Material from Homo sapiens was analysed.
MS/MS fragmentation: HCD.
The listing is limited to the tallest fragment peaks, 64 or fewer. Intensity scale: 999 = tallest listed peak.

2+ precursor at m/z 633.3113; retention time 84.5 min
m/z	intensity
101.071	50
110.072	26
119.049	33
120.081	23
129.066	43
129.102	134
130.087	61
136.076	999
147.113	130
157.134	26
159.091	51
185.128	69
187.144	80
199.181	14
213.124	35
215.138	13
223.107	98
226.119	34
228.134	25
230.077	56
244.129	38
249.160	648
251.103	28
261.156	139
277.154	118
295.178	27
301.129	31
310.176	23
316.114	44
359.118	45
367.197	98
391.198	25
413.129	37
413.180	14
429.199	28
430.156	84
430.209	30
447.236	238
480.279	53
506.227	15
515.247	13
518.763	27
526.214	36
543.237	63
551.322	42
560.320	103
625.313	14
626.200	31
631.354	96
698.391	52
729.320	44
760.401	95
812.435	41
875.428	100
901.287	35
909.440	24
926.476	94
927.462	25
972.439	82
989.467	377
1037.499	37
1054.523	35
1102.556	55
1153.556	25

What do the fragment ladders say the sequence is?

A neutral mass of 1264.608 Da follows from the precursor at m/z 633.3113 with charge 2+.

With water plus a proton (19.018) as the starting point, the y ladder from the C-terminus reads:
y1 147.113: +128.095 = K
y2 261.156: +114.043 = N
y3 447.236: +186.080 = W
y4 560.320: +113.084 = L/I
y5 631.354: +71.034 = A
y6 760.401: +129.047 = E
y7 875.428: +115.027 = D
y8 989.467: +114.039 = N
y9 1102.556: +113.089 = L/I
Gap from the last y ion to MH+: 163.06 = Y

b series (read from the N-terminus; start 1.007, a proton):
b2 277.154: +276.147 = a gap consistent with L/I + Y
b3 391.198: +114.044 = N
b4 506.227: +115.029 = D

We match the spectrum to YLNDEALWNK, calculated mass 1264.609 Da. Caveat: nothing in these steps tells L from I.

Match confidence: 99%
Matched peaks:
- 147.113: y1
- 261.156: y2
- 447.236: y3
- 560.320: y4
- 631.354: y5
- 760.401: y6
- 875.428: y7
- 989.467: y8
- 1102.556: y9
- 277.154: b2
- 391.198: b3
- 506.227: b4
- 129.102: y1-H2O
- 130.087: y1-NH3
- 244.129: y2-NH3
- 430.209: y3-NH3
- 972.439: y8-NH3
- 249.160: a2
- 157.134: internal AL-CO
- 185.128: internal AL
- 228.134: internal LN
- 230.077: internal ND
- 301.129: internal WN
- 316.114: internal DEA
- 359.118: internal NDE
- 429.199: internal DEAL
- 430.156: internal NDEA
- 136.076: Imm-Y
- 159.091: Imm-W